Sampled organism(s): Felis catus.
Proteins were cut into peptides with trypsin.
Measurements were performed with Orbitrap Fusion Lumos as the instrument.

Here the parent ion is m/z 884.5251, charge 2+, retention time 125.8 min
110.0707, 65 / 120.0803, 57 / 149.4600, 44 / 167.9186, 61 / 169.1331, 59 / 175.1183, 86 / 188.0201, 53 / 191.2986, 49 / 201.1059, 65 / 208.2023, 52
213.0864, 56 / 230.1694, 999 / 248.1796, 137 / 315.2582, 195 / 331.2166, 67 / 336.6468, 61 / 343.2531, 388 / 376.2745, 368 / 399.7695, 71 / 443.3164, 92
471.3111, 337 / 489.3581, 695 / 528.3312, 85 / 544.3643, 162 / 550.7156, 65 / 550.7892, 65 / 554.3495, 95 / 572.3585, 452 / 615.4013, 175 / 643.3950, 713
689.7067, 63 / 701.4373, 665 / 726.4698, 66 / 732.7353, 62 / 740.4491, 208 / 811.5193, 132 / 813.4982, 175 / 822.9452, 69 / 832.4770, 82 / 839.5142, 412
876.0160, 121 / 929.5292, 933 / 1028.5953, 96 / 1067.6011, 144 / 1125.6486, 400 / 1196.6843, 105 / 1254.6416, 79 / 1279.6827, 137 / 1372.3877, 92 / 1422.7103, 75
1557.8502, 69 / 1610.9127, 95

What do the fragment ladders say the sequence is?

The precursor sits at m/z 884.5251 with charge 2+, so the neutral mass is 1767.036 Da.

y fragments, read from the C-terminus, starting with one water and one proton (19.018):
y1 376.2745: +357.2567 = K(+229.16)
y2 489.3581: +113.0836 = L/I
y4 701.4373: +212.0792 = possibly D + P (order not shown)
y5 832.4770: +131.0397 = M
y6 929.5292: +97.0522 = P
y7 1028.5953: +99.0661 = V
y8 1125.6486: +97.0533 = P
y9 1196.6843: +71.0357 = A
Between the last y ion and the whole peptide (MH+): 571.36 = possibly R + W, after taking off the terminal +229.16 (order not shown)

The b-ion series, read from the N-terminus, with a start of 1.007 (one proton):
b1 343.2531: +342.2458 = L/I with the terminal +229.16
b2 471.3111: +128.0580 = Q
b3 572.3585: +101.0474 = T
b4 643.3950: +71.0365 = A
b5 740.4491: +97.0541 = P
b6 839.5142: +99.0651 = V
b8 1067.6011: +228.0869 = possibly M + P, or N + N (order not shown)
b10 1279.6827: +212.0816 = possibly D + P (order not shown)
Difference between MH+ less water and the last b ion: 470.35 = possibly K(+229.16) + L/I (order not shown)

Reading, N- to C-terminus: (+229.16)-LQTAPVPM[212.0816 Da]LK(+229.16) (unresolved stretches are given as masses). L stands for leucine or isoleucine, which have the same mass.

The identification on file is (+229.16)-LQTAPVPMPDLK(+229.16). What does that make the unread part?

Gap 212.0816 -> PD (212.080)
Whole peptide: calculated 1767.037 Da, measured 1767.036.

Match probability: 99%
Interpreted peaks:
m/z 376.2745: y1 +K(+229.16)
m/z 489.3581: y2 +L
m/z 701.4373: y4 +PD
m/z 832.4770: y5 +M
m/z 929.5292: y6 +P
m/z 1028.5953: y7 +V
m/z 1125.6486: y8 +P
m/z 1196.6843: y9 +A
m/z 343.2531: b1 +(+229.16)-L
m/z 471.3111: b2 +Q
m/z 572.3585: b3 +T
m/z 643.3950: b4 +A
m/z 740.4491: b5 +P
m/z 839.5142: b6 +V
m/z 1067.6011: b8 +PM
m/z 1279.6827: b10 +PD
m/z 554.3495: b3-H2O
m/z 315.2582: a1
m/z 443.3164: a2
m/z 544.3643: a3
m/z 615.4013: a4
m/z 811.5193: a6
m/z 876.0160: parent-NH3²⁺
m/z 213.0864: internal PD
m/z 230.1694: tag ion